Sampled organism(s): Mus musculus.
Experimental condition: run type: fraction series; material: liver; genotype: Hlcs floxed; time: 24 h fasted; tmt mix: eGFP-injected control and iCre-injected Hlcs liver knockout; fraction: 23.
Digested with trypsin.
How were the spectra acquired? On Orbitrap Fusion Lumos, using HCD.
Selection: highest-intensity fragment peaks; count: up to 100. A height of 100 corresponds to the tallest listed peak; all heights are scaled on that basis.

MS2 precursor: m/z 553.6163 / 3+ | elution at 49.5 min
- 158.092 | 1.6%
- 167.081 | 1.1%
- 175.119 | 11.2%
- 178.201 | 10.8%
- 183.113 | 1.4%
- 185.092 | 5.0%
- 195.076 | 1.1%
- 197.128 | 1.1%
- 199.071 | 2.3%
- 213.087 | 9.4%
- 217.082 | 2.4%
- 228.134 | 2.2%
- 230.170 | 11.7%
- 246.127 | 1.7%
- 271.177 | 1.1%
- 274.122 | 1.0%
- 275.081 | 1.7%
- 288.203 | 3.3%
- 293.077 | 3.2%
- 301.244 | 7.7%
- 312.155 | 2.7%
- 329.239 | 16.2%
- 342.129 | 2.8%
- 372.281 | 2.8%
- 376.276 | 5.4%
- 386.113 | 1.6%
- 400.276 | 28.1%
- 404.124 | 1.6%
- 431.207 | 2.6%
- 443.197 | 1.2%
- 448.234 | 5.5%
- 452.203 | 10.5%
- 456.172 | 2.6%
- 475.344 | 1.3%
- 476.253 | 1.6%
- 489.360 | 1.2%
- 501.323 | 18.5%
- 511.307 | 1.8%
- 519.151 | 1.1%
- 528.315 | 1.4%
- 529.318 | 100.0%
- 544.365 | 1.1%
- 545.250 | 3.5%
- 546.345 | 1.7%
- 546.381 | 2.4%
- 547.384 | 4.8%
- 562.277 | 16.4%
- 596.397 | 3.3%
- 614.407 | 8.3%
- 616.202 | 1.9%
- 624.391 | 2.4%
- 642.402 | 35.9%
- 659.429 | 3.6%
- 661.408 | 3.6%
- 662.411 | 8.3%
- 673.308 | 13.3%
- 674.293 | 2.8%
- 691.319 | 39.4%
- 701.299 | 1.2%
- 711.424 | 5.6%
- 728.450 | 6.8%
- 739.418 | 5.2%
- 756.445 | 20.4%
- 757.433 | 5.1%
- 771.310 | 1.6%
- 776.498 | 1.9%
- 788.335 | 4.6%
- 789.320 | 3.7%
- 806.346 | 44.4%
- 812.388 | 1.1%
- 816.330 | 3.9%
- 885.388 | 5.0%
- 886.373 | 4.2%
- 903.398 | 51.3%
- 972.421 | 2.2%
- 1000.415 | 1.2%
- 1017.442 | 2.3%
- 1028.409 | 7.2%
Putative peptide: (tmt)-VAELNPDENC(cam)IR
Estimated confidence: 0.99
Molecular formula: C66[13C]4H116N19[15N]O24S; Calculated mass: 1657.8297 Da; Bonds covered: 11 of 11; Protein's organism: Mus musculus; Neutral mass: 1657.827 Da; Order not shown by the fragments: none
Peak assignments: 529.318 is b(3), 903.398 is y(7), 806.346 is y(6), 691.319 is y(5), 642.402 is b(4), 400.276 is b(2), 756.445 is b(5), 501.323 is a(3), 562.277 is y(4), 329.239 is b(1), 673.308 is y(5)-H2O, 230.170 is whole tag, 175.119 is y(1), 452.203 is y(7)^2, 213.087 is int. PD, 614.407 is a(4), 301.244 is a(1), 728.450 is a(5), 448.234 is y(3), 739.418 is b(5)-NH3, 185.092 is int. PD-CO, 885.388 is y(7)-H2O, 788.335 is y(6)-H2O, 886.373 is y(7)-NH3, 789.320 is y(6)-NH3, 545.250 is y(4)-NH3, 288.203 is y(2), 674.293 is y(5)-NH3, 372.281 is a(2), 342.129 is int. PDE, 431.207 is y(3)-NH3, 456.172 is int. NPDE, 624.391 is b(4)-H2O, 1017.442 is y(8), 228.134 is int. LN, 616.202 is int. PDENC(cam), 511.307 is b(3)-H2O, 246.127 is int. C(cam)I-CO, 275.081 is int. NC(cam), 158.092 is y(1)-NH3, 404.124 is int. ENC(cam), 386.113 is int. ENC(cam)-H2O, 443.197 is y(7)-H2O^2, 1000.415 is y(8)-NH3, 519.151 is int. DENC(cam), 271.177 is y(2)-NH3, 274.122 is int. C(cam)I